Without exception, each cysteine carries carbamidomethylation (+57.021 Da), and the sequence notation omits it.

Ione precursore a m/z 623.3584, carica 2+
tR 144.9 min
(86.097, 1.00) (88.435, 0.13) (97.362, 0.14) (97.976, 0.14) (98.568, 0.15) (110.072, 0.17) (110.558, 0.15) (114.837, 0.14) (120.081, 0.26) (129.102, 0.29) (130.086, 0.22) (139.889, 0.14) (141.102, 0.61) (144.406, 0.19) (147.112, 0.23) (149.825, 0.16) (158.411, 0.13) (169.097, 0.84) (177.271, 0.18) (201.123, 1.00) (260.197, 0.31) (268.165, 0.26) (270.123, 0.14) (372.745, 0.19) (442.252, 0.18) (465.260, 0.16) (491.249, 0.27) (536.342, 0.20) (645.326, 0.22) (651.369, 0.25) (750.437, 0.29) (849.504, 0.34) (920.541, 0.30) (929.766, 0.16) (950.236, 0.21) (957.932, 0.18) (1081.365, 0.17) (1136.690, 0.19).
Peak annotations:
ion	m/z
immonium L/I	86.10
y1-H2O	129.10
y1-NH3	130.09
internal PA-CO	141.10
y1	147.11
internal PA	169.10
a2	201.12
y2	260.20
internal PAV	268.17
internal VDYI	491.25
y4	536.34
internal PAVVDY	645.33
y5	651.37
y6	750.44
y7	849.50
y8	920.54
Suggested sequence: DLPAVVDYILK
Conf.: 99%
Other possibilities: none close
PTMs: none
Molecular formula: C59H96N12O17
Mass error: +0.5 ppm
Intensity explained: 64%
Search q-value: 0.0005
Observed mass: 1244.702 Da
Order not shown by the fragments: D1-P3, Y8-I9

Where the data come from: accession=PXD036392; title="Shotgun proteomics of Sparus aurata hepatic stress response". organism=Sparus aurata. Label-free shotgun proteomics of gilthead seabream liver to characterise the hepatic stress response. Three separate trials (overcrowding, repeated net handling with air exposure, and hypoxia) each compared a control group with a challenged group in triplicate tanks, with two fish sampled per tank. Conditions of this sample: material: liver; trial: hypoxia; time: 48 h. Proteins were proteolysed with trypsin. The instrument was Q Exactive.